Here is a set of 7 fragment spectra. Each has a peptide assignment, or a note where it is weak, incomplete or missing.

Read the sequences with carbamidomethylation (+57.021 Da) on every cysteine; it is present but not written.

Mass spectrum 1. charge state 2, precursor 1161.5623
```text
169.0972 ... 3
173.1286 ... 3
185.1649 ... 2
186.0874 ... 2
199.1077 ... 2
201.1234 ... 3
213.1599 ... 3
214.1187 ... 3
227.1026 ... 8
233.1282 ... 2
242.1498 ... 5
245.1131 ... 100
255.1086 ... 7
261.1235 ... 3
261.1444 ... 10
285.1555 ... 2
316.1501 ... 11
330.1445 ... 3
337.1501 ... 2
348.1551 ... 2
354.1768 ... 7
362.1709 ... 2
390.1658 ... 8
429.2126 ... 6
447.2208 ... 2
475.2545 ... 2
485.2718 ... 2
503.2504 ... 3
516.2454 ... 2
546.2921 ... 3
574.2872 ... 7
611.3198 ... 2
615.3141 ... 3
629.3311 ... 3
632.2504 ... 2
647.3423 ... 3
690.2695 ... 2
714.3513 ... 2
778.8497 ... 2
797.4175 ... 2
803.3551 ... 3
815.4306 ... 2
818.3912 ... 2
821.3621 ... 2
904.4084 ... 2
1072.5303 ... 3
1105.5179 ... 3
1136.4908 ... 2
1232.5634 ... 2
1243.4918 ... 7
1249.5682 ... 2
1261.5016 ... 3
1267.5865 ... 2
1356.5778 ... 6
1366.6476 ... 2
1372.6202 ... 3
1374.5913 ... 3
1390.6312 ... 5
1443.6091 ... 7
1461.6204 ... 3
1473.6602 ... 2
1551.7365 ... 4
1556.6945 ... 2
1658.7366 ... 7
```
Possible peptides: no peptide assigned
Measured neutral mass: 2321.110 Da

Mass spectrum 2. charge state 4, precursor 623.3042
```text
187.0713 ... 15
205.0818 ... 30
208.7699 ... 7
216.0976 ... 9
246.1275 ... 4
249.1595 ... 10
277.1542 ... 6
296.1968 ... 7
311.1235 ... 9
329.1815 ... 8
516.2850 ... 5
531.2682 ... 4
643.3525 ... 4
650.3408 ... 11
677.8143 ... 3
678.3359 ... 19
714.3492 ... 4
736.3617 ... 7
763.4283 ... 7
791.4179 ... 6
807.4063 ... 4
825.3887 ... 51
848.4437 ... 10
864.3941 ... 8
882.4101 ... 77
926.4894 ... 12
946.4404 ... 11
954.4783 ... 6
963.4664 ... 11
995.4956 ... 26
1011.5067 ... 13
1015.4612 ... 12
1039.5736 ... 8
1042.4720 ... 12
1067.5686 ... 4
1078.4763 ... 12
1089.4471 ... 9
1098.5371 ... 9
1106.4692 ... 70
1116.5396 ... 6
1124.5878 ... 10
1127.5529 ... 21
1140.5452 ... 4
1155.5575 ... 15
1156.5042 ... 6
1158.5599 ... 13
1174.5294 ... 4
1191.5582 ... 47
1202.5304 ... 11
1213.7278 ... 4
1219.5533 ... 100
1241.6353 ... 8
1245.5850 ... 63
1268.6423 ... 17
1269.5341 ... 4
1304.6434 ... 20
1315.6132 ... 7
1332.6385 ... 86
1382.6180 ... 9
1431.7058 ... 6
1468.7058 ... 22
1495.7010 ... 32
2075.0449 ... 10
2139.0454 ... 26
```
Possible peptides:
1. KM[Oxidation]QREEQCILYLGPRYGFGE: fairly confident
Mods: oxidation on M2 | Monoisotopic mass: 2489.1832 Da | Intensity explained: 69% | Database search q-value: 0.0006 | Source protein: Peptidyl-prolyl cis-trans isomerase FKBP5 (FKBP5, Q13451) | Protein's organism: Homo sapiens | Measured neutral mass: 2489.188 Da | Stretches of unproven order: K1-Q7, P14-G17, G19-E20
Fragment matches:
* 205.0818 = y2
* 825.3887 = y7
* 882.4101 = y8
* 995.4956 = y9
* 1158.5599 = y10
* 946.4404 = b7
* 1106.4692 = b8
* 1219.5533 = b9
* 1332.6385 = b10
* 1495.7010 = b11
* 2139.0454 = b17
* 187.0713 = y2-H2O
* 864.3941 = y8-H2O
* 1140.5452 = y10-H2O
* 1042.4720 = b8-CH4SO
* 1089.4471 = b8-NH3
* 1155.5575 = b9-CH4SO
* 1202.5304 = b9-NH3
* 1268.6423 = b10-CH4SO
* 1315.6132 = b10-NH3
* 1431.7058 = b11-CH4SO
* 2075.0449 = b17-CH4SO
* 1078.4763 = a8
* 1191.5582 = a9
* 1304.6434 = a10
* 249.1595 = internal LY-CO
* 277.1542 = internal LY
* 678.3359 = internal PRYGFG

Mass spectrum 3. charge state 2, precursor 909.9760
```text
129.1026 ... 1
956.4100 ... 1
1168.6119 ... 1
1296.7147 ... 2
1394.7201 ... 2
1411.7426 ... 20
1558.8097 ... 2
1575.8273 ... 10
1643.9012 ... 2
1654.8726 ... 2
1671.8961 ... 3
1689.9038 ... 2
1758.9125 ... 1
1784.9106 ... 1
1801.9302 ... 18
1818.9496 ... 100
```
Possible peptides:
1. KDRQNRLGAKEDFLE: fairly confident
Mods: none | Monoisotopic mass: 1817.9384 Da | Intensity explained: 84% | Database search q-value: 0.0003 | Source protein: Serine/threonine-protein kinase Sgk3 (SGK3, Q96BR1) | Protein's organism: Homo sapiens | Measured neutral mass: 1817.937 Da | Stretches of unproven order: K1-D2, R3-E11
Fragment matches:
* 1575.8273 = y13
* 1296.7147 = b11
* 1411.7426 = b12
* 1558.8097 = b13
* 1671.8961 = b14
* 1394.7201 = b12-NH3
* 1654.8726 = b14-NH3
* 1643.9012 = a14
* 1818.9496 = precursor

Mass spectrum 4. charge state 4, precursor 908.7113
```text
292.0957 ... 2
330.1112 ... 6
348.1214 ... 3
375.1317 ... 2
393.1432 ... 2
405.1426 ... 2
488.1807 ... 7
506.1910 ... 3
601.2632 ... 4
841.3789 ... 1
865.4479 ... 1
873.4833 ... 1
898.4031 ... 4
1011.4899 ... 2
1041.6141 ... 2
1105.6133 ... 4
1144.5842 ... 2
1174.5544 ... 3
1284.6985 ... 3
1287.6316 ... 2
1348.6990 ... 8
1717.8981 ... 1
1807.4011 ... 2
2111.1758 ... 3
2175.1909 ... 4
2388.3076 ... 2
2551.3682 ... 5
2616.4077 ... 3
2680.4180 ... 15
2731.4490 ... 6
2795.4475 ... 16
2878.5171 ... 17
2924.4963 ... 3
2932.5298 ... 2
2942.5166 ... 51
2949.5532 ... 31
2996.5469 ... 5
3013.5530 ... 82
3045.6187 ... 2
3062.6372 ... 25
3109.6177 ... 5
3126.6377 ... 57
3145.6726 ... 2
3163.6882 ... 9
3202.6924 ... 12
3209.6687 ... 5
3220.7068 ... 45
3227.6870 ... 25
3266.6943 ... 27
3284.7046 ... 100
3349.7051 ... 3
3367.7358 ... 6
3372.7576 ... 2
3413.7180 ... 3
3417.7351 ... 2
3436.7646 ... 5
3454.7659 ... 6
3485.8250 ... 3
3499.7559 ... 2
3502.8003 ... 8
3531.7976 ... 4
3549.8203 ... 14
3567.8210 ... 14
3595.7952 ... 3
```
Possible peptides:
1. [Acetyl]-ASM[Oxidation]GTLAFDEYGRPFLIIKDQDRKSRLM[Oxidation]GLE: fairly confident
Mods: acetylation on the N-terminus, oxidation on M3 and oxidation on M28 | Monoisotopic mass: 3630.8174 Da | Intensity explained: 85% | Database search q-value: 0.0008 | Source protein: T-complex protein 1 subunit epsilon (CCT5, P48643) | Protein's organism: Homo sapiens | Measured neutral mass: 3630.816 Da | Stretches of unproven order: A1-S2, G12-R13, P14-D20, Q21-D22, R23-E31
Fragment matches:
* 1105.6133 = y9
* 1348.6990 = y11
* 2175.1909 = y18
* 2388.3076 = y20
* 2551.3682 = y21
* 2680.4180 = y22
* 2795.4475 = y23
* 2942.5166 = y24
* 3013.5530 = y25
* 3126.6377 = y26
* 3227.6870 = y27
* 3284.7046 = y28
* 1144.5842 = y29+++
* 348.1214 = b3
* 405.1426 = b4
* 506.1910 = b5
* 1041.6141 = y9-CH4SO
* 1284.6985 = y11-CH4SO
* 2616.4077 = y22-CH4SO
* 2731.4490 = y23-CH4SO
* 2878.5171 = y24-CH4SO
* 2924.4963 = y24-H2O
* 2949.5532 = y25-CH4SO
* 2996.5469 = y25-NH3
* 3062.6372 = y26-CH4SO
* 3109.6177 = y26-NH3
* 3163.6882 = y27-CH4SO
* 3209.6687 = y27-H2O
* 3220.7068 = y28-CH4SO
* 3266.6943 = y28-H2O
* 3367.7358 = y29-CH4SO
* 3413.7180 = y29-H2O
* 3454.7659 = y30-CH4SO
* 330.1112 = b3-H2O
* 488.1807 = b5-H2O
* 601.2632 = b6-H2O
* 292.0957 = internal SM[Oxidation]G
* 393.1432 = internal SM[Oxidation]GT

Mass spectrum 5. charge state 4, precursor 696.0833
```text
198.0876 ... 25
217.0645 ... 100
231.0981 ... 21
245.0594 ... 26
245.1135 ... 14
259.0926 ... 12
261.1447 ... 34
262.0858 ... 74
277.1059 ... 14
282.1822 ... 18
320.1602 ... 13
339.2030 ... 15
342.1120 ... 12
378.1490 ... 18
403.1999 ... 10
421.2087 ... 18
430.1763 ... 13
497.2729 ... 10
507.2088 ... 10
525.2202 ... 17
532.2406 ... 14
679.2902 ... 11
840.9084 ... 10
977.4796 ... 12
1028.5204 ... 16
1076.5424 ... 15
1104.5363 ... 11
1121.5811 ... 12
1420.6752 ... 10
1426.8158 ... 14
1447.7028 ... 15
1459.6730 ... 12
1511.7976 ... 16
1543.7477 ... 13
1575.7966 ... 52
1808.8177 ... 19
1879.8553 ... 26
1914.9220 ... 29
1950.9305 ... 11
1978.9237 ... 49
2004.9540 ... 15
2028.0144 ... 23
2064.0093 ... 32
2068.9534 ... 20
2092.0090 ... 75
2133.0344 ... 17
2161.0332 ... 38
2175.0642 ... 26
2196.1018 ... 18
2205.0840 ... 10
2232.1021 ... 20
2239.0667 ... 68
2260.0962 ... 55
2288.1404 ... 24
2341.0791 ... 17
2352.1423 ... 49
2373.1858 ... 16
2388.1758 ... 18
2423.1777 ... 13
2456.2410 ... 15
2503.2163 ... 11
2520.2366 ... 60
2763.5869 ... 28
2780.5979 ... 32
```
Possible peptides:
1. M[Oxidation]NPALGIDCLHKGTNDM[Oxidation]KQQHVIE: fairly confident
Mods: oxidation on M1 and oxidation on M17 | Monoisotopic mass: 2780.3044 Da | Intensity explained: 37% | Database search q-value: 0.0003 | Source protein: T-complex protein 1 subunit epsilon (CCT5, P48643) | Protein's organism: Homo sapiens | Measured neutral mass: 2780.304 Da | Stretches of unproven order: M1-N2, G6-I7, D8-L10, K12-D16, M17-Q20, H21-V22, I23-E24
Fragment matches:
* 261.1447 = y2
* 497.2729 = y4
* 1028.5204 = y8
* 1543.7477 = y13
* 840.9084 = y14++
* 2068.9534 = y17
* 2239.0667 = y19
* 2352.1423 = y20
* 2423.1777 = y21
* 2520.2366 = y22
* 262.0858 = b2
* 430.1763 = b4
* 2004.9540 = y17-CH4SO
* 2175.0642 = y19-CH4SO
* 2288.1404 = y20-CH4SO
* 2456.2410 = y22-CH4SO
* 2503.2163 = y22-NH3
* 198.0876 = b2-CH4SO
* 245.0594 = b2-NH3
* 342.1120 = b3-NH3
* 282.1822 = internal PAL
* 339.2030 = internal PALG

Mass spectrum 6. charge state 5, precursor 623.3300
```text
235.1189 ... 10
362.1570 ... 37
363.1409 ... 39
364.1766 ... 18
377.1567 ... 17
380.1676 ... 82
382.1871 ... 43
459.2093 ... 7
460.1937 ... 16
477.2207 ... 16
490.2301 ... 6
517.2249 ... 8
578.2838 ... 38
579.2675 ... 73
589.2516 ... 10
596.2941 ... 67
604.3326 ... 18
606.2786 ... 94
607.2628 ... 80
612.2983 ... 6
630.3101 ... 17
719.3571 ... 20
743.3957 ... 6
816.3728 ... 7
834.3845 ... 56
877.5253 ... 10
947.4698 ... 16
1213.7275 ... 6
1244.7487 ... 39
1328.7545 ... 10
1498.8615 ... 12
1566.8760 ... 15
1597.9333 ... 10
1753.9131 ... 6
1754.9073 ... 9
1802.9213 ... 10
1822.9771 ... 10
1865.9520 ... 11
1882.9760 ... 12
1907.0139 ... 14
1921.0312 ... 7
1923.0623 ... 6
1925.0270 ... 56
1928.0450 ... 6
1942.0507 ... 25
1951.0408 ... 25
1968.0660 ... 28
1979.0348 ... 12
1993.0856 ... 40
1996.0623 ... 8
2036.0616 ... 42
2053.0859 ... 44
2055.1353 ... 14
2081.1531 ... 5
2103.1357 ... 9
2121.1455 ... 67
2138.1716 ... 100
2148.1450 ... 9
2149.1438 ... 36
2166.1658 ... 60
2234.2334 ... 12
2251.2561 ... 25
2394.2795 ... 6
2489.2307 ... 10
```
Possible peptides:
1. GILKRPPDEQRLYKDDQLLDDGKTLGE: fairly confident
Mods: none | Monoisotopic mass: 3111.6200 Da | Intensity explained: 31% | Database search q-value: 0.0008 | Source protein: Elongin-B (ELOB, Q15370) | Protein's organism: Homo sapiens | Measured neutral mass: 3111.614 Da | Stretches of unproven order: G1-D8, E9-Y13, K14-D16, G22-E27
Fragment matches:
* 604.3326 = y6
* 719.3571 = y7
* 834.3845 = y8
* 947.4698 = y9
* 877.5253 = b8
* 1566.8760 = b13
* 1925.0270 = b16
* 2053.0859 = b17
* 2166.1658 = b18
* 2394.2795 = b20
* 816.3728 = y8-H2O
* 1907.0139 = b16-H2O
* 2036.0616 = b17-NH3
* 2148.1450 = b18-H2O
* 2149.1438 = b18-NH3
* 2138.1716 = a18

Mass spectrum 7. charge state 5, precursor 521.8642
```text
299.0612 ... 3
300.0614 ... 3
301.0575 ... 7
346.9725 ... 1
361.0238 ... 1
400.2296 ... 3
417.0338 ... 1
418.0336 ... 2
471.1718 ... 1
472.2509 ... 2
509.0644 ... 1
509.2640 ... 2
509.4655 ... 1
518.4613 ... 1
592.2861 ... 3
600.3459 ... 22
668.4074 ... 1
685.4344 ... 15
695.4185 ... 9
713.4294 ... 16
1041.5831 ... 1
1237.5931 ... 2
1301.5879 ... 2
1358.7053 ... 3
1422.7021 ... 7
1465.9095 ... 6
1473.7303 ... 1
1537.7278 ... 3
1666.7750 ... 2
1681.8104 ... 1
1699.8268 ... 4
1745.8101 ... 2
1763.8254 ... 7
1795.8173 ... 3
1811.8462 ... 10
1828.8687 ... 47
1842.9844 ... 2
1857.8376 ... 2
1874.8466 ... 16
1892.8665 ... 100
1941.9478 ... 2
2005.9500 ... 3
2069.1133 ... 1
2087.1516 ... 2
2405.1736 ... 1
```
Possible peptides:
1. SLRDKIPEEDRRKM[Oxidation]QDKCRE: fairly confident
Mods: oxidation on M14 | Monoisotopic mass: 2604.2861 Da | Intensity explained: 81% | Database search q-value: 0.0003 | Source protein: Heat shock 70 kDa protein 6 (HSPA6, P17066) | Protein's organism: Homo sapiens | Measured neutral mass: 2604.285 Da | Stretches of unproven order: S1-L2, R3-D4, R11-D16, K17-E20
Fragment matches:
* 592.2861 = y4
* 1422.7021 = y10
* 1537.7278 = y11
* 1666.7750 = y12
* 1795.8173 = y13
* 1892.8665 = y14
* 2005.9500 = y15
* 2405.1736 = y18
* 472.2509 = b4
* 600.3459 = b5
* 713.4294 = b6
* 1358.7053 = y10-CH4SO
* 1473.7303 = y11-CH4SO
* 1828.8687 = y14-CH4SO
* 1874.8466 = y14-H2O
* 1941.9478 = y15-CH4SO
* 695.4185 = b6-H2O
* 685.4344 = a6
* 509.0644 = precursor-CH4SO^5
* 518.4613 = precursor-NH3^5
* 400.2296 = internal RDK
* 471.1718 = internal PEED
* 509.2640 = precursor-CH4SO^5 isotope
* 509.4655 = precursor-CH4SO^5 2nd isotope

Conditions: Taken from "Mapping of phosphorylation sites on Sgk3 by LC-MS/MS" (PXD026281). Derived from Homo sapiens. Affinity- and ion-exchange-purified Sgk3 was reduced, alkylated with iodoacetamide, digested with GluC in urea/ammonium bicarbonate, and desalted on C18 stagetips. Nano-LC on a C18 column with a 60 min gradient, then data-dependent HCD on a Q Exactive HF or HF-X. Sample conditions: strain: HEK 293T cells (expression host); material: purified recombinant Sgk3 protein; extract: GluC digest. Proteins were cut into peptides with Glu-C. Charge deconvolution was applied to those fragments whose charge was readable.